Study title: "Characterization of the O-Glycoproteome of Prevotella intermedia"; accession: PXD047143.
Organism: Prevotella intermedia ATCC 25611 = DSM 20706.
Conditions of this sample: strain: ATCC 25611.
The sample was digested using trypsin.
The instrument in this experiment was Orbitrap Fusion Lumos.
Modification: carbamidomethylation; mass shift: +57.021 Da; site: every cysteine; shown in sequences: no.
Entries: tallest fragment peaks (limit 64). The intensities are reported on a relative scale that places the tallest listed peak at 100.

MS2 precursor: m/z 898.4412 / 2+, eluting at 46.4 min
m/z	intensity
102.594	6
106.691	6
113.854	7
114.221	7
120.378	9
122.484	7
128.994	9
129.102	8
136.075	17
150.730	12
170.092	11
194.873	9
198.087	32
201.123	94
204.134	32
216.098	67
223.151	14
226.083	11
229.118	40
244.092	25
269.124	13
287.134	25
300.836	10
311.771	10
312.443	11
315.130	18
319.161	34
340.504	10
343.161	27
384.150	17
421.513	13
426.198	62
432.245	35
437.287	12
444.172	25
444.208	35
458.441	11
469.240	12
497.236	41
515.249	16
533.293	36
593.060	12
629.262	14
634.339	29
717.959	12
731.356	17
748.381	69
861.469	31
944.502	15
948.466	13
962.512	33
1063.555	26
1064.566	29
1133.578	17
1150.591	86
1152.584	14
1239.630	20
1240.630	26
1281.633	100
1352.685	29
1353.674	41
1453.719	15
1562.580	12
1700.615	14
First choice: DINTAMSTTLNTTLDGK (50%); or DINTAMSTTINTTLDGK (50%)
Leucine and isoleucine cannot be told apart here.
Neutral mass: 1794.868 Da
Peak assignments for the first candidate:
129.102 y1-H2O
198.087 internal NT-H2O
201.123 a2
204.134 y2
216.098 internal NT
229.118 b2
269.124 internal NTA-H2O
287.134 internal NTA
319.161 y3
343.161 b3
426.198 b4-H2O
432.245 y4
444.208 b4
497.236 b5-H2O
515.249 b5
533.293 y5
629.262 b6-NH3
634.339 y6
731.356 y7-NH3
748.381 y7
861.469 y8
944.502 y9-H2O
962.512 y9
1063.555 y10
1064.566 y10 isotope
1150.591 y11
1281.633 y12
1453.719 y14